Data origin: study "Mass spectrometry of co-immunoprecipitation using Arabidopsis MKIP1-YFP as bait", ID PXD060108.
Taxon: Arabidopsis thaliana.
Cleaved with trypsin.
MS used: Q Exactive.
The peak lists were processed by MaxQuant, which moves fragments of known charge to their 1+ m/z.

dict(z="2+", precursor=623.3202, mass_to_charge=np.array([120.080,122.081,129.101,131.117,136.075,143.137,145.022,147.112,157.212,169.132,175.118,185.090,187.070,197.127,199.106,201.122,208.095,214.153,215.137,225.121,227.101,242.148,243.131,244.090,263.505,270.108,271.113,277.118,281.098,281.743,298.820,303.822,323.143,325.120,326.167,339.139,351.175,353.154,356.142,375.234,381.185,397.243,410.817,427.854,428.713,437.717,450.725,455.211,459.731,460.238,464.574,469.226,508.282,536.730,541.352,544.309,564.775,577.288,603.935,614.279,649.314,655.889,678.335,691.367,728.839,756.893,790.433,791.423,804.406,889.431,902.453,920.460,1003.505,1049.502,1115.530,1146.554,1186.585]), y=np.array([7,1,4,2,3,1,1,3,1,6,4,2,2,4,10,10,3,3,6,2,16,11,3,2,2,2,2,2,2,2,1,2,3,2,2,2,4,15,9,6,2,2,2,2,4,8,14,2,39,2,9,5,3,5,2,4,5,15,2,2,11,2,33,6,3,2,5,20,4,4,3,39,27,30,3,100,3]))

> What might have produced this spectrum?
VPEELTSDSLR
Confidence in the match: confident, 99%

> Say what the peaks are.
175.118 (y1) | 375.234 (y3) | 577.288 (y5) | 678.335 (y6) | 791.423 (y7) | 920.460 (y8) | 1049.502 (y9) | 1146.554 (y10) | 197.127 (b2) | 326.167 (b3) | 455.211 (b4) | 902.453 (y8-H2O) | 564.775 (y10-H2O++) | 169.132 (a2) | 199.106 (PE-CO internal) | 201.122 (SL internal) | 215.137 (LT internal) | 225.121 (EL-H2O internal) | 227.101 (PE internal) | 243.131 (EL internal) | 356.142 (PEE internal) | 469.226 (PEEL internal)

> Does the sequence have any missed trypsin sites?
No missed cleavages.

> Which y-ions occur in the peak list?
y1, y3, y5, y6, y7, y8, y9 and y10.

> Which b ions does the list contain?
b2, b3 and b4.

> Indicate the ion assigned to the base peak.
You are looking at y10 at m/z 1146.554, which corresponds to the last 10 residues (PEELTSDSLR), charge 1+.